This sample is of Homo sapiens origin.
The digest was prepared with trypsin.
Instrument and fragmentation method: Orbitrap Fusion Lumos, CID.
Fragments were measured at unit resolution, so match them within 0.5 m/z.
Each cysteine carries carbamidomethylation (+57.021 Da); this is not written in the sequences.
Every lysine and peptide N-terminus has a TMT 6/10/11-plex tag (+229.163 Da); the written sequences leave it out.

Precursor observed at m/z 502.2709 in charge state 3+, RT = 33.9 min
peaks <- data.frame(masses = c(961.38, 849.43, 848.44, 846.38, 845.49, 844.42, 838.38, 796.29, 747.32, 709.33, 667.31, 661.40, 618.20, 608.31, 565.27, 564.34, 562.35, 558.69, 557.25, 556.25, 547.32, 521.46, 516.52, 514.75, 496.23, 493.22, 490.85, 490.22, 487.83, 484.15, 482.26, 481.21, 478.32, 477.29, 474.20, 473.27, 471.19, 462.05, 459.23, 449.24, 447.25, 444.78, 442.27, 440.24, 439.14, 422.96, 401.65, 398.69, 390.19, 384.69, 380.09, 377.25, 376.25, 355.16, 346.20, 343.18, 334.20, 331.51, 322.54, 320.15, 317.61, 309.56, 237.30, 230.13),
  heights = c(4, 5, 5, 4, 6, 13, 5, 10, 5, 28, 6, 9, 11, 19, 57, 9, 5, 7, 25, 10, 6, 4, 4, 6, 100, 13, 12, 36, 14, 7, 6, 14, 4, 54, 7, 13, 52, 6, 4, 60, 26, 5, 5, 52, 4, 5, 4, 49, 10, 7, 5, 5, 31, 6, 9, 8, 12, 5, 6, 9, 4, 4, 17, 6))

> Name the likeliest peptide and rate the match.
1. HNWETMTK | 0.99

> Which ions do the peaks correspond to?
[(496.23, "precursor-H2O^3+"), (449.24, "b5^2+"), (565.27, "b7^2+"), (477.29, "y2"), (440.24, "b5-H2O^2+"), (398.69, "b4^2+"), (376.25, "y1"), (709.33, "y4"), (608.31, "y3"), (481.21, "b2"), (334.20, "b3^2+"), (796.29, "b4"), (390.19, "b4-NH3^2+ or b4-H2O^2+"), (556.25, "b7-H2O^2+"), (346.20, "y4-H2O^2+"), (355.16, "y4^2+"), (667.31, "b3"), (514.75, "b6^2+"), (482.26, "b2 isotope"), (838.38, "y5"), (377.25, "y1 isotope"), (459.23, "y2-H2O"), (478.32, "y2 isotope")]

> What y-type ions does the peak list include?
y1, y2, y3, y4 and y5.

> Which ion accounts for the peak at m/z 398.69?
Ion b4^2+ is the peak at m/z 398.69: the first 4 residues (HNWE), charge 2+.

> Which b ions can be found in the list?
b2, b3, b4, b5, b6 and b7.